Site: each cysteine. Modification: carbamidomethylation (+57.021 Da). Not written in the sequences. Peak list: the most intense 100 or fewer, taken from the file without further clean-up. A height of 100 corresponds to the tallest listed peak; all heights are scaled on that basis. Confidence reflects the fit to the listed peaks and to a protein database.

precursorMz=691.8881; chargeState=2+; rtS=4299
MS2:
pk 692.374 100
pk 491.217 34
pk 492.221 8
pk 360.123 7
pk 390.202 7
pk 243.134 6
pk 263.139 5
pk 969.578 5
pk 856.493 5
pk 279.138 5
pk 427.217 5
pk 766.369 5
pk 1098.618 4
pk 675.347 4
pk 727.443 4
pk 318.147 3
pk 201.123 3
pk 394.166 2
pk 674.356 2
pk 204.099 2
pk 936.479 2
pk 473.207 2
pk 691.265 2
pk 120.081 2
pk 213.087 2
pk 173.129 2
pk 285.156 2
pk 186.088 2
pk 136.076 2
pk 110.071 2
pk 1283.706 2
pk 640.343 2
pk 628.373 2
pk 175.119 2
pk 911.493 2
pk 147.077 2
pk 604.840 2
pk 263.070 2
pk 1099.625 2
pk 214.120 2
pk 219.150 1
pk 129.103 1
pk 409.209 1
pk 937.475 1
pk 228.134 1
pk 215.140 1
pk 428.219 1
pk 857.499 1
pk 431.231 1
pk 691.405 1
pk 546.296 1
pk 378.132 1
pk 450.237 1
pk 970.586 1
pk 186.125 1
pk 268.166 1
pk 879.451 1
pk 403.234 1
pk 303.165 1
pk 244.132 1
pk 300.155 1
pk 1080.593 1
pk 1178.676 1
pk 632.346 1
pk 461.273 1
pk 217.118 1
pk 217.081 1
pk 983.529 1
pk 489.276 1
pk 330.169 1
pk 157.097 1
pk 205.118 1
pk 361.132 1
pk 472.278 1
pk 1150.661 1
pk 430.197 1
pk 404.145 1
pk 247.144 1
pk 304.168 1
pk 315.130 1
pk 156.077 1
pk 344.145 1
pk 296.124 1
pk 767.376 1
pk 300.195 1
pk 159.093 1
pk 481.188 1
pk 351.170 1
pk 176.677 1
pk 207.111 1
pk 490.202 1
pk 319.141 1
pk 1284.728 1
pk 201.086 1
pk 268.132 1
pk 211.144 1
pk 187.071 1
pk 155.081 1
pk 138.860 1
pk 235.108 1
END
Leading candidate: VGQELEVRPGIVS
Estimated confidence: confident, 99%
Mods: none
Calculated monoisotopic mass: 1381.7565 Da
Mass error: +3.7 ppm
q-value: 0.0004
Source protein: Eukaryotic translation initiation factor 2 subunit 3 (eif2s3, F1QGW6)
Location: 290-302
Termini: one end was not made by the enzyme
Order taken from the database: P9-I11, V12-S13
Labelled peaks: 205.118 [y2]; 472.278 [y5]; 628.373 [y6]; 727.443 [y7]; 856.493 [y8]; 969.578 [y9]; 1098.618 [y10]; 1283.706 [y12]; 157.097 [b2]; 285.156 [b3]; 911.493 [b8]; 1178.676 [b11]; 300.195 [y3-H2O]; 1080.593 [y10-H2O]; 604.840 [y11-H2O(2+)]; 268.132 [b3-NH3]; 129.103 [a2]; 1150.661 [a11]; 857.499 [y8 isotope]; 970.586 [y9 isotope]; 1099.625 [y10 isotope]

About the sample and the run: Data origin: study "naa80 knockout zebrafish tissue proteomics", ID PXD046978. The material is from Danio rerio. Experimental condition: material: gut; genotype: wild type. For digestion, trypsin was used. Spectra were acquired by HCD fragmentation; the instrument was Orbitrap Exploris 480.